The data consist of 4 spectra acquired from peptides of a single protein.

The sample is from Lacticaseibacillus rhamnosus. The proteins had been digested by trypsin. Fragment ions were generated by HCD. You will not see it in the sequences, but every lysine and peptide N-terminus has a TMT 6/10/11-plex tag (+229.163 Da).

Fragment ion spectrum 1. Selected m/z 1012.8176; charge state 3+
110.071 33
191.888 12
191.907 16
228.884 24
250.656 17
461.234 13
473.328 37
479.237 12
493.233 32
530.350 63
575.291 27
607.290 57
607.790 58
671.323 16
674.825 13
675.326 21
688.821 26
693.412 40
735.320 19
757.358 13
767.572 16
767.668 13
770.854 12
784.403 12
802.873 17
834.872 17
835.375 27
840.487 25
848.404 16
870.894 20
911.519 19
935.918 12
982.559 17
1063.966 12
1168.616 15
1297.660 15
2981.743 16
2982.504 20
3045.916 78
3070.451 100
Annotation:
ion	m/z
immonium H	110.071
y2	473.328
b7(2+)	493.233
y3	530.350
b9(2+)	607.290
b9(2+) iso1	607.790
b5-CH4SO	671.323
b10(2+)	688.821
y4	693.412
b5	735.320
b6-CH4SO	784.403
b12(2+)	834.872
b12(2+) iso1	835.375
y5	840.487
b6	848.404
y6	911.519
y7	982.559
y9	1168.616
y10	1297.660
Assignment: GAM(+15.99)DDLHLDYYEAEGEAAFYGPK (99%)

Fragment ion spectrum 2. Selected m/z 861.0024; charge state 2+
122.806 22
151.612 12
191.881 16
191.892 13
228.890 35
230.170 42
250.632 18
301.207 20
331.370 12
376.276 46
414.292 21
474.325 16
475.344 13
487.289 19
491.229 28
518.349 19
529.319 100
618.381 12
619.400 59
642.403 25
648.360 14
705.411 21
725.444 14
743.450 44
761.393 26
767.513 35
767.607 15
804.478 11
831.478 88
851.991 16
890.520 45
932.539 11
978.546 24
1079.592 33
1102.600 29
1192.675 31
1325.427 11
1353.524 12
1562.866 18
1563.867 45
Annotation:
ion	m/z
cleaved tag	230.170
b1	301.207
y1	376.276
b2	414.292
y2	475.344
b3	529.319
y4	619.400
b4	642.403
b5-H2O	725.444
b5	743.450
y6	831.478
precursor-H2O(2+)	851.991
b6	890.520
y7	978.546
y8	1079.592
b8	1102.600
y9	1192.675
Assignment: ALDITFPDGSVK (99%)
Apparently also in the isolation window: VAM(+15.99)TPTFSIELDTGAVSNQK (3+), giving y3 618.381, b4 648.360, y4 705.411, y5 804.478, y7 932.539

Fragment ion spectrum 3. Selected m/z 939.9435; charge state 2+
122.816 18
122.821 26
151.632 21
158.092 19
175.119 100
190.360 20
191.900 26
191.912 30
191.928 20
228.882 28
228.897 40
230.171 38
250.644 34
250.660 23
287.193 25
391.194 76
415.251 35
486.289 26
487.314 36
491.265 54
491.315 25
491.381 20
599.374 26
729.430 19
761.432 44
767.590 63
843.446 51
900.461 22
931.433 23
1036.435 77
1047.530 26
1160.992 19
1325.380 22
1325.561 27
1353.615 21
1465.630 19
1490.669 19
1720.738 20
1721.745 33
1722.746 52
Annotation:
ion	m/z
y1-NH3	158.092
y1	175.119
cleaved tag	230.171
b1	287.193
y3	391.194
b2	415.251
b3	486.289
b4	599.374
b6	843.446
b7	900.461
precursor-NH3(2+)	931.433
y8	1036.435
b8	1047.530
Assignment: GQAIEDGFYYDTDR (99%)

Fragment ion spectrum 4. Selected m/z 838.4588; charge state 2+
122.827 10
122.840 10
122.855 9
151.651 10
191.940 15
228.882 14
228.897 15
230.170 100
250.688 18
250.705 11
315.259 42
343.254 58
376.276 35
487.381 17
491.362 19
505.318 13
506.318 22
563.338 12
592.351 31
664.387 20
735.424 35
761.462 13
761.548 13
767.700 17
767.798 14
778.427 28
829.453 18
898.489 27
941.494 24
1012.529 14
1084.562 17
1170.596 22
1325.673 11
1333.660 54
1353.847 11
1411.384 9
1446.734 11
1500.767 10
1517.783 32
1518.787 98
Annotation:
ion	m/z
cleaved tag	230.170
a1	315.259
b1	343.254
y1	376.276
y2	505.318
b2	506.318
b3	563.338
y3	592.351
b4	664.387
b5	735.424
y4	778.427
precursor-H2O(2+)	829.453
b6	898.489
y5	941.494
y6	1012.529
b7	1084.562
y8	1170.596
y9	1333.660
Assignment: IYGTAYWSEK (99%)

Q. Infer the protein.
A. Threonine--tRNA ligase (thrS, A0AAP8J2L2).

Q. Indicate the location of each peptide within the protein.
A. ALDITFPDGSVK (2-13), GQAIEDGFYYDTDR (96-109), IYGTAYWSEK (215-224), GAMDDLHLDYYEAEGEAAFYGPK (447-469).

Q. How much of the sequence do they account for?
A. Of 657 residues, they cover 59 (9%).